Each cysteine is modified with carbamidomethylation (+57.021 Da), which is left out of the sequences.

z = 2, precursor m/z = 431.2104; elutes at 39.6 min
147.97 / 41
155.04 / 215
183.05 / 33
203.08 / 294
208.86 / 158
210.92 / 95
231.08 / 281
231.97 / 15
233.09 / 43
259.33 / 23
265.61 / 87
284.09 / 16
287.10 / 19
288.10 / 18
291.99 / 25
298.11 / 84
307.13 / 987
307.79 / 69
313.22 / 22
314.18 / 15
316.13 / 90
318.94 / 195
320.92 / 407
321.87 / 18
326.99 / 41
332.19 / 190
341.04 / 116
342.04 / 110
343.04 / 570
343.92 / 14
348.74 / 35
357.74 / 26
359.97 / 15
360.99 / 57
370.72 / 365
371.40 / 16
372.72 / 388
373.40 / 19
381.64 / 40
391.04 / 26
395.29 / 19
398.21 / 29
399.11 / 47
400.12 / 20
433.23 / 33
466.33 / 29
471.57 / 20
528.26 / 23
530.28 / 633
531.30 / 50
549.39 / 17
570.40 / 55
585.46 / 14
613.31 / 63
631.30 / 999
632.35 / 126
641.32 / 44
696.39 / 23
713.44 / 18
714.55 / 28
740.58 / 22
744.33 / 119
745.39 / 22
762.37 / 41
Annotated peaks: y1+ +E = 147.97 | y3+ +RE = 433.23 | y4+ +P = 530.28 | y4++ = 265.61 | y5+ +T = 631.30 | y5++ = 316.13 | y6+ +M = 762.37 | b2+ +VM = 231.08 | b3+ +T = 332.19 | b6+ +PRE = 714.55 | y5-H2O+ = 613.31 | y6-H2O+ = 744.33 | b6-H2O+ = 696.39 | a2+ = 203.08 | y4+ M+1 = 531.30 | y5+ M+1 = 632.35
Possible peptides:
- VMTPREE: confident
PTMs: none
Calculated mass: 860.4062 Da
Precursor error: +0.1 ppm
Intensity explained: 40%
Backbone bonds with an ion: 5 of 6
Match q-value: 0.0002
Protein match: Inosine-5'-monophosphate dehydrogenase (gua1, O14344)
Location: 183-189
Species: Schizosaccharomyces pombe
Observed mass: 860.406 Da
Order not fixed by the main ion series: R5-E6

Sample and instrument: Sample species: Schizosaccharomyces pombe OY26. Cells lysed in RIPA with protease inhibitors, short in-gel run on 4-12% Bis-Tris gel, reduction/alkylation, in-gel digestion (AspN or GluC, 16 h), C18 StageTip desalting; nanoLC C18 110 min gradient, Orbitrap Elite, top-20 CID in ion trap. Sample details: strain: oy26; material: whole cell lysate; extract: in-gel digest with GluC. For digestion, Glu-C was used. Recorded with CID fragmentation (instrument: LTQ Orbitrap Elite). Fragment masses are of low resolution, good to about 0.5 m/z.